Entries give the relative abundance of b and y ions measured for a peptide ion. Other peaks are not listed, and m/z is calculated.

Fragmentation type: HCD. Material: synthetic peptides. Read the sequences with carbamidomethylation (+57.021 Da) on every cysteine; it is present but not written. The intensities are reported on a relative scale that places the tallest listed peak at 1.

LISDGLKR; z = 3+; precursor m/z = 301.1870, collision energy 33
BEGIN PEAKS
(175.119, 0.590) <y1>
(208.653, 0.040) <y3++>
(237.163, 0.280) <y4++>
(294.677, 0.140) <y5++>
(303.214, 0.320) <y2>
(338.193, 0.170) <y6++>
(416.298, 0.100) <y3>
(473.319, 1.000) <y4>
(588.346, 0.380) <y5>
(675.378, 0.800) <y6>
END PEAKS

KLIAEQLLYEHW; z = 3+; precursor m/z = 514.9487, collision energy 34
BEGIN PEAKS
(205.097, 0.040) <y1>
(242.186, 0.050) <b2>
(278.179, 0.050) <b5++>
(317.635, 0.060) <y4++>
(342.156, 1.000) <y2>
(342.208, 0.070) <b6++>
(355.270, 0.200) <b3>
(374.177, 0.050) <y5++>
(426.307, 0.230) <b4>
(471.199, 0.220) <y3>
(555.350, 0.310) <b5>
(634.262, 0.530) <y4>
(683.409, 0.450) <b6>
(747.346, 0.310) <y5>
(796.493, 0.240) <b7>
(860.430, 0.080) <y6>
(909.577, 0.020) <b8>
END PEAKS

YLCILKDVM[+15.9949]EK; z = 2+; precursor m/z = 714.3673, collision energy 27
BEGIN PEAKS
(147.113, 0.110) <y1>
(276.155, 0.110) <y2>
(277.155, 0.220) <b2>
(423.191, 0.100) <y3>
(437.185, 0.560) <b3>
(496.278, 0.010) <y8++>
(522.259, 0.270) <y4>
(550.269, 0.200) <b4>
(576.294, 1.000) <y9++>
(576.793, 0.440) <b9++>
(632.836, 0.270) <y10++>
(637.286, 0.210) <y5>
(663.353, 0.110) <b5>
(765.381, 0.360) <y6>
(878.465, 0.530) <y7>
(906.475, 0.170) <b7>
(991.549, 0.280) <y8>
(1005.544, 0.070) <b8>
(1151.580, 0.360) <y9>
(1152.579, 0.230) <b9>
(1281.622, 0.070) <b10>
END PEAKS

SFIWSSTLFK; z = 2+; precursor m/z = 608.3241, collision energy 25
BEGIN PEAKS
(147.113, 0.030) <y1>
(235.108, 0.550) <b2>
(294.181, 0.040) <y2>
(348.192, 0.190) <b3>
(407.265, 0.010) <y3>
(434.732, 0.020) <y7++>
(491.274, 0.250) <y8++>
(508.313, 0.020) <y4>
(534.271, 0.050) <b4>
(564.808, 0.010) <y9++>
(595.345, 0.080) <y5>
(682.377, 0.440) <y6>
(868.456, 1.000) <y7>
(981.540, 0.450) <y8>
END PEAKS

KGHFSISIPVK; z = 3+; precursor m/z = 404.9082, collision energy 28
BEGIN PEAKS
(147.113, 0.300) <y1>
(172.121, 0.070) <y3++>
(235.629, 0.040) <b4++>
(246.181, 0.070) <y2>
(279.145, 0.130) <b5++>
(323.183, 0.190) <b3>
(328.721, 0.010) <y6++>
(335.687, 0.070) <b6++>
(343.234, 1.000) <y3>
(379.203, 0.100) <b7++>
(435.745, 0.170) <b8++>
(456.318, 0.100) <y4>
(470.251, 0.030) <b4>
(484.272, 0.020) <b9++>
(542.811, 0.050) <y10++>
(543.350, 0.400) <y5>
(557.283, 0.140) <b5>
(656.434, 0.120) <y6>
(670.367, 0.030) <b6>
(743.466, 0.090) <y7>
(757.399, 0.100) <b7>
(870.483, 0.070) <b8>
(890.535, 0.020) <y8>
END PEAKS